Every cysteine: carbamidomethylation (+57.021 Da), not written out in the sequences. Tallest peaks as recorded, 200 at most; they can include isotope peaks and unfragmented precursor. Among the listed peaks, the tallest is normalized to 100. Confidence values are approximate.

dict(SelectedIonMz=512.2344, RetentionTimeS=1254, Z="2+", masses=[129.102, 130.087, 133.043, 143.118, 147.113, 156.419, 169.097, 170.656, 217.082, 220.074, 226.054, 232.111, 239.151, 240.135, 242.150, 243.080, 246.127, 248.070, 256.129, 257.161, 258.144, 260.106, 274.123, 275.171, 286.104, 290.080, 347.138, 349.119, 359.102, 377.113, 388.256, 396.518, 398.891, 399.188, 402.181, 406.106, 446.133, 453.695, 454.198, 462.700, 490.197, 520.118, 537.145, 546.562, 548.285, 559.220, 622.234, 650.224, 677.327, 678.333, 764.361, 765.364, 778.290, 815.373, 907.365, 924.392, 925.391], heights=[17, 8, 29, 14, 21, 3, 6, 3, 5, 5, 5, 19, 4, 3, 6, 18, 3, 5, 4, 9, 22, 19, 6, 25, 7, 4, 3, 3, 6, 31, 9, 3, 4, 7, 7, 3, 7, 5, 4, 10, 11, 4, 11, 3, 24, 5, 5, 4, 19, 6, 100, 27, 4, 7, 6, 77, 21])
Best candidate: VCSECIQK
Confidence: firm, 99%
Other contenders: none in contention
Mods: only the fixed ones
Molecular formula: C40H70N12O15S2
Calculated mass: 1022.4525 Da
Explained intensity: 82%
Cleavages seen: 7 of 7
Protein's organism: Trichoplusia ni
Measured neutral mass: 1022.454 Da
Order taken from the database: none
Annotation:
129.102 → y1-H2O+
130.087 → y1-NH3+
133.043 → C(cam) immonium
147.113 → y1+
217.082 → int(SE)
220.074 → int(CS-CO)
232.111 → a2+
242.150 → int(IQ)
246.127 → int(CI-CO)
248.070 → int(CS)
257.161 → y2-H2O+
258.144 → y2-NH3+
260.106 → b2+
274.123 → int(CI)
275.171 → y2+
290.080 → int(EC)
347.138 → b3+
359.102 → int(CSE-H2O)
377.113 → int(CSE)
388.256 → y3+
402.181 → int(CIQ)
453.695 → y7-H2O++
454.198 → y7-H2O++ M+1
462.700 → y7++
490.197 → int(SECI)
537.145 → int(CSEC)
548.285 → y4+
677.327 → y5+
678.333 → y5+ M+1
764.361 → y6+
765.364 → y6+ M+1
907.365 → y7-NH3+
924.392 → y7+
925.391 → y7+ M+1

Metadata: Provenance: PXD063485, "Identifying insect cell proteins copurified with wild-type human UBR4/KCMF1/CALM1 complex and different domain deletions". Origin (species): Trichoplusia ni. Sample conditions: strain: High Five cells; material: purified recombinant human UBR4/KCMF1/CALM1 complex with copurified insect proteins; extract: HisTrap affinity and size-exclusion purification. Proteins were digested with trypsin. Recorded with HCD fragmentation (instrument: Orbitrap Exploris 480).